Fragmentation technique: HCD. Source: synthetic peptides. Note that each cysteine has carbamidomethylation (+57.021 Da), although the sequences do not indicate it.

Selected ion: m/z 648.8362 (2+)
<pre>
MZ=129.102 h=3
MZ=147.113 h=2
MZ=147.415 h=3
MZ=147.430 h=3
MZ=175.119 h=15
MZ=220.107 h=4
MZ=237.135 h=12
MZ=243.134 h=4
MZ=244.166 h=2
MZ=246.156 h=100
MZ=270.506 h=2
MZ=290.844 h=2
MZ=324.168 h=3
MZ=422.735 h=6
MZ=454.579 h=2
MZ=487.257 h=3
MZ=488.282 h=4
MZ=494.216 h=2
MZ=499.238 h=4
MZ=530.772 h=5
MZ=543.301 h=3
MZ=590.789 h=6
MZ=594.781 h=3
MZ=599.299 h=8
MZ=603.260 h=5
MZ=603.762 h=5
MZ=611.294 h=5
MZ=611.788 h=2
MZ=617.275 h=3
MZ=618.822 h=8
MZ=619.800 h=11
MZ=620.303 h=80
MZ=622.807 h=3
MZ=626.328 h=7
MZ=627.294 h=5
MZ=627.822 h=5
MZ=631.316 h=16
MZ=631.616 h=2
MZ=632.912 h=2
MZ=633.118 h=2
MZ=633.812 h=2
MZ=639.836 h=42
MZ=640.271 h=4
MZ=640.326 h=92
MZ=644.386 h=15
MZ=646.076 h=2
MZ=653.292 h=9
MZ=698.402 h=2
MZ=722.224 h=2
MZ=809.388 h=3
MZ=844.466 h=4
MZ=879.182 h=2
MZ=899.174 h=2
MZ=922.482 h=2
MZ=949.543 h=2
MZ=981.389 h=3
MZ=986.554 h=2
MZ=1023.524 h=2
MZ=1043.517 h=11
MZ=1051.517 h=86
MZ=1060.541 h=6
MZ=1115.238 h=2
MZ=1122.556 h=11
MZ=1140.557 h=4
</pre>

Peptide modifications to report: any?
None.

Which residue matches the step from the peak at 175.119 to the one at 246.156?
The gap is 71.037, which matches alanine (A), residue mass 71.037.

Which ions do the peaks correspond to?
y1 +R at 175.12, y2 +A at 246.16, y4 +LE at 488.28, y5 +R at 644.39, y7 +AE at 844.47, y7++ at 422.74, y8++ +E at 487.26, y9 +S at 1060.54, y9++ at 530.77, y10++ +H at 599.30, b2 +VH at 237.14, b3 +S at 324.17, b6 +EAE at 653.29, b7 +R at 809.39, b8 +L at 922.48, b9 +E at 1051.52, b10 +A at 1122.56, y9-NH3 at 1043.52, y10-NH3++ at 590.79, a9 at 1023.52, p-H2O++ at 639.84, p-NH3++ at 640.33, int(LE) at 243.13

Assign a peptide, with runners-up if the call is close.
VHSEAERLEAR (confident)

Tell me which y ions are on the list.
y1, y2, y4, y5, y7, y8, y9 and y10.